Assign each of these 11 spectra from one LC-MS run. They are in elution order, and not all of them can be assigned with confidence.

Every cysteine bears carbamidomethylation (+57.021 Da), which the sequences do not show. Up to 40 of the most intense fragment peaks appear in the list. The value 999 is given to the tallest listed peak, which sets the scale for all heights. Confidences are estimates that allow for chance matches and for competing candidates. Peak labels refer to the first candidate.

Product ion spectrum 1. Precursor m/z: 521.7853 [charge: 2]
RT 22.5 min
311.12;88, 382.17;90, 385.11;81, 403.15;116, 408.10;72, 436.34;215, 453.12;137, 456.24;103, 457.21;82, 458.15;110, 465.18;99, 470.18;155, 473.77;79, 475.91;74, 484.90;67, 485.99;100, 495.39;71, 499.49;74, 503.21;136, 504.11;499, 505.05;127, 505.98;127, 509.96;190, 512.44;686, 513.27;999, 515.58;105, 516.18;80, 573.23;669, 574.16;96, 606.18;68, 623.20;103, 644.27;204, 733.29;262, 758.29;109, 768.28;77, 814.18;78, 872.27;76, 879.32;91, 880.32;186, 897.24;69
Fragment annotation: 382.17 [b4-NH3]; 385.11 [y3-H2O]; 403.15 [y3]; 453.12 [b5-NH3]; 465.18 [y9++]; 470.18 [b5]; 512.44 [prec-H2O++]; 516.18 [y4]; 573.23 [y5]; 574.16 [y5 isotope]; 623.20 [b7-NH3]; 644.27 [y6]; 758.29 [y7]; 768.28 [b8]; 872.27 [y8]; 879.32 [b9-NH3]
Candidates, best first:
1) LGNNAGLQQK [0.99]
Monoisotopic mass: 1041.5567 Da; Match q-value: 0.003; From protein: Uncharacterized protein YffS (yffS, P76550); Observed mass: 1041.556 Da; Residues the ladder does not order: Q9-K10

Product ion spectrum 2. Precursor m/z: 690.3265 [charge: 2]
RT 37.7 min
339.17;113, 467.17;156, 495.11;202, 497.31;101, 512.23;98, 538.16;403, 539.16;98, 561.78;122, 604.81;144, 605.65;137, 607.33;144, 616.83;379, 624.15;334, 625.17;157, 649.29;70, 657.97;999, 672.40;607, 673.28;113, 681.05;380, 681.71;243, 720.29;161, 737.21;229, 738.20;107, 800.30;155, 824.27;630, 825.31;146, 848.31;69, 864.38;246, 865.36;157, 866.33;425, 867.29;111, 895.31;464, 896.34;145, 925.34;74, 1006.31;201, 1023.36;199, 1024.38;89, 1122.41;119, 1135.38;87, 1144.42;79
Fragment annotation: 339.17 [b3-H2O]; 467.17 [b4-H2O]; 495.11 [y4]; 512.23 [y9++]; 538.16 [b5-H2O]; 561.78 [y10++]; 616.83 [y11-H2O++]; 624.15 [y5]; 681.05 [prec-H2O++]; 720.29 [y6-NH3]; 737.21 [y6]; 738.20 [y6 isotope]; 824.27 [y7]; 825.31 [y7 isotope]; 895.31 [y8]; 896.34 [y8 isotope]; 1006.31 [y9-NH3]; 1023.36 [y9]; 1024.38 [y9 isotope]; 1122.41 [y10]; 1144.42 [b10-H2O]
Candidates, best first:
1) EQVQASLENM(diox)AK [0.85]
Monoisotopic mass: 1378.6398 Da; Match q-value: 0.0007; From protein: Malate synthase G (glcB, P37330); Observed mass: 1378.638 Da; Residues the ladder does not order: E1-Q2, N9-K12

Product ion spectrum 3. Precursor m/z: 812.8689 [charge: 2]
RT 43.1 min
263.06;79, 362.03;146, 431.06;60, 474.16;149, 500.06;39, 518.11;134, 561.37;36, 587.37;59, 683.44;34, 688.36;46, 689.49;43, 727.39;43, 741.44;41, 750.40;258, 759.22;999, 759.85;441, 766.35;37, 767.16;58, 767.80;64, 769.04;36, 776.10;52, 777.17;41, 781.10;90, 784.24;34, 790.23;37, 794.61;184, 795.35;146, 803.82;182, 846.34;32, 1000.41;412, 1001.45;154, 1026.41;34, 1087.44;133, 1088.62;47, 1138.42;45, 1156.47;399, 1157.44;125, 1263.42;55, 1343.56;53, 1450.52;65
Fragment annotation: no ion series assigned
Candidates, best first: unassigned
Observed mass: 1623.723 Da

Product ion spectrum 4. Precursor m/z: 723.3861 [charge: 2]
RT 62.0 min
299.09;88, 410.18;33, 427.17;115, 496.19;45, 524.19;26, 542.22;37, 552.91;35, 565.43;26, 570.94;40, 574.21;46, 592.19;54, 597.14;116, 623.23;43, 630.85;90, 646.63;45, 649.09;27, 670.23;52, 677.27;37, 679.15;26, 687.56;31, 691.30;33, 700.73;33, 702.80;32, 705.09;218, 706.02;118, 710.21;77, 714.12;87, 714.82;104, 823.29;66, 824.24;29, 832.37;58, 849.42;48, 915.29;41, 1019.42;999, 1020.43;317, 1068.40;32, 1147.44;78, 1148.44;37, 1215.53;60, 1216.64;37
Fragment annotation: 299.09 [b3]; 410.18 [b4-NH3]; 427.17 [b4]; 524.19 [b5]; 574.21 [y10++]; 597.14 [y5]; 623.23 [b6]; 630.85 [y11++]; 710.21 [y6]; 714.12 [prec-H2O++]; 823.29 [y7]; 824.24 [y7 isotope]; 832.37 [b8-NH3]; 849.42 [b8]; 1019.42 [y9]; 1020.43 [y9 isotope]; 1147.44 [y10]; 1148.44 [y10 isotope]
Candidates, best first:
1) ANLQPVLITGM(diox)EK [0.85]
Monoisotopic mass: 1444.7596 Da; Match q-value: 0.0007; From protein: Thioredoxin reductase (trxB, P0A9P5); Observed mass: 1444.758 Da; Residues the ladder does not order: A1-N2, T9-K13

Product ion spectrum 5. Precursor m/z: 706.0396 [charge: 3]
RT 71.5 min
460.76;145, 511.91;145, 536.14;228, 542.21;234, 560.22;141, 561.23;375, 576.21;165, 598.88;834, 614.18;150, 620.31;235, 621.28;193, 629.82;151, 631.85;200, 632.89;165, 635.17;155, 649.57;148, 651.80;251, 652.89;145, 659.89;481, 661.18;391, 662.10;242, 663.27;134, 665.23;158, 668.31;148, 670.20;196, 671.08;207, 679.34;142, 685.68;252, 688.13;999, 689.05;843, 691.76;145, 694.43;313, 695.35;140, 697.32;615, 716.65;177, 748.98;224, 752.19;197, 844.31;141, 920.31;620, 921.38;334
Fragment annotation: 542.21 [b11++]; 598.88 [b12++]; 614.18 [b6]; 620.31 [y5]; 659.89 [y12++]; 668.31 [b7-NH3]; 716.65 [y13++]; 748.98 [b15++]; 752.19 [y14++]; 844.31 [y16++]; 920.31 [y8]; 921.38 [y8 isotope]
Candidates, best first:
1) LTTIANALGNNIN(deam)GQPVNYK [0.80]
Observed mass: 2115.097 Da

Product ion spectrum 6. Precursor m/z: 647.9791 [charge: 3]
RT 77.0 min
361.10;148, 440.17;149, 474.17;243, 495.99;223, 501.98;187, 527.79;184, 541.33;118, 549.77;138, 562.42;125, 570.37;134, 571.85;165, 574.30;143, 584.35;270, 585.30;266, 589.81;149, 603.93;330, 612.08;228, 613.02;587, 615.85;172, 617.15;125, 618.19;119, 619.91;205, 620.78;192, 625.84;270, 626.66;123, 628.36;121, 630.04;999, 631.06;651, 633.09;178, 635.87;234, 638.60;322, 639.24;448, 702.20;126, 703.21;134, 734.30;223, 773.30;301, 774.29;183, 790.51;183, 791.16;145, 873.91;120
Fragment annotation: no ion series assigned
Candidates, best first: unidentified
Observed mass: 1940.915 Da

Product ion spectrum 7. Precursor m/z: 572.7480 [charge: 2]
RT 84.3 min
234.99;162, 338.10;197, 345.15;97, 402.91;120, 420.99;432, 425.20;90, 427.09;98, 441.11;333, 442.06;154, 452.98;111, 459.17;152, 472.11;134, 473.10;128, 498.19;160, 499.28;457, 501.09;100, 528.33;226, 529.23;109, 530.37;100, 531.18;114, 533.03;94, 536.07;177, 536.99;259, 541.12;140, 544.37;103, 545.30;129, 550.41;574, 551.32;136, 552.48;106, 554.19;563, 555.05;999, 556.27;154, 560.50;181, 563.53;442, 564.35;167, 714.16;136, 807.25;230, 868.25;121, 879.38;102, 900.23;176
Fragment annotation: 338.10 [y2]; 452.98 [y3]; 499.28 [y7++]; 545.30 [b4]; 563.53 [prec-H2O++]; 714.16 [y5]; 807.25 [b6]; 900.23 [y6]
Candidates, best first:
1) FPWNFDM(diox)R [0.90]
Monoisotopic mass: 1143.4808 Da; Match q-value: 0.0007; From protein: Agmatinase (speB, P60652); Observed mass: 1143.481 Da; Residues the ladder does not order: M7-R8

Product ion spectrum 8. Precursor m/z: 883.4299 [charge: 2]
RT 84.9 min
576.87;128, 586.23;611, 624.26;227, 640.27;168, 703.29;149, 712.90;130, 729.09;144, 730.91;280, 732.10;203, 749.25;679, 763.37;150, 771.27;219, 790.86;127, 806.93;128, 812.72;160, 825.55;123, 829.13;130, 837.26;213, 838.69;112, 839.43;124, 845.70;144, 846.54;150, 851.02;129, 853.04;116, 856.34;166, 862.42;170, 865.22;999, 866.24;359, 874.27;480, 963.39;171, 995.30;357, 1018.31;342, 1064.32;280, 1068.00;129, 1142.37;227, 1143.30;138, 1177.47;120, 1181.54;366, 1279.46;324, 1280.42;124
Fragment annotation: 624.26 [b5]; 640.27 [y11++]; 763.37 [y13++]; 771.27 [b6]; 812.72 [y14++]; 837.26 [y7]; 874.27 [prec-H2O++]; 995.30 [y9]; 1142.37 [y10]; 1143.30 [y10 isotope]; 1279.46 [y11]; 1280.42 [y11 isotope]
Candidates, best first:
1) (+26)-DVFVHFSAIQNDGYK [0.75]
Observed mass: 1764.845 Da

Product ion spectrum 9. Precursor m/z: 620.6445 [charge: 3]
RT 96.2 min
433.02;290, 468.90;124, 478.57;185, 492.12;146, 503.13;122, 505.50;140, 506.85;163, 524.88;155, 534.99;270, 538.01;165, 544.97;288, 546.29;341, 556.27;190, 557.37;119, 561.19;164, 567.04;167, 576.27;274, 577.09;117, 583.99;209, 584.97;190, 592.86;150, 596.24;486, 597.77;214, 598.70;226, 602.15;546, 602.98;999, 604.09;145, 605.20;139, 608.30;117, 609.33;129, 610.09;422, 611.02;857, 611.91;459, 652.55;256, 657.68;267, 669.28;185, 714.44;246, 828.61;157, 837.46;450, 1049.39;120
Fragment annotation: 433.02 [y4]; 546.29 [y5]; 556.27 [b6]; 561.19 [y10++]; 596.24 [y11++]; 608.30 [b12++]; 657.68 [b13++]; 669.28 [b7]; 714.44 [b14++]; 837.46 [y16++]; 1049.39 [y9]
Candidates, best first:
1) SVANAIIAACDEVLNN(deam)GK [0.75]
2) SVANAIIAACDEVLN(deam)NGK [0.15]
The peaks do not settle the modification site.
From protein: Aspartate ammonia-lyase (aspA, Q8XDS0); Observed mass: 1858.912 Da

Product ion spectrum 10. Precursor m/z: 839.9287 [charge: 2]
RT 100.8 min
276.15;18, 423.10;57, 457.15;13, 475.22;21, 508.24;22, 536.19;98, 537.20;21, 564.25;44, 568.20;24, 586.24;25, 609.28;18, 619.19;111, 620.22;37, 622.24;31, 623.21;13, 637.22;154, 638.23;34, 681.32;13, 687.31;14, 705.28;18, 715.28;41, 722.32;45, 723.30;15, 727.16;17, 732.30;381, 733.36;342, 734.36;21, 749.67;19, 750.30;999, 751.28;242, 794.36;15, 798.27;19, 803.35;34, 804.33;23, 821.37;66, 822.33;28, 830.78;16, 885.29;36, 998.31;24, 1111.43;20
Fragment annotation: 568.20 [b6]; 681.32 [b7]; 794.36 [b8]; 798.27 [y6]; 885.29 [y7]; 998.31 [y8]
Candidates, best first:
1) VNPGSIILSAEM(diox)M(ox)LR [0.40]
Observed mass: 1677.843 Da

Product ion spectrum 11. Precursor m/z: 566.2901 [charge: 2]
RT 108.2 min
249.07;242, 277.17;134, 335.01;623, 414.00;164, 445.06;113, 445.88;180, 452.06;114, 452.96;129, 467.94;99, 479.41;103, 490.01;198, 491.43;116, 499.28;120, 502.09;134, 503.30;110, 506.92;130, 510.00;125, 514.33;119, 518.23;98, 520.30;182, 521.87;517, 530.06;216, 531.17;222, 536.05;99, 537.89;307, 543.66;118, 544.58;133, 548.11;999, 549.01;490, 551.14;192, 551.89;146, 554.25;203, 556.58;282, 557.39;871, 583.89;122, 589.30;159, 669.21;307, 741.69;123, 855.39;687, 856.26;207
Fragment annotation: no ion series assigned
Candidates, best first: unidentified
Observed mass: 1130.566 Da

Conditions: Sampled organism(s): Escherichia coli. The study asks how formylation or acetylation of initiator methionines affects their oxidation and their enzymatic reduction by methionine sulfoxide reductases. These two runs appear to be in vitro assays of a formylated MobB N-terminal substrate reduced by MsrA or by MsrB. Sample conditions: method: C18 nanoLC, Orbitrap Fusion Lumos, positive mode, DDA CID. Proteolysis was carried out with trypsin. Fragmentation mode: CID. The fragment scans are low resolution (about ±0.5 m/z).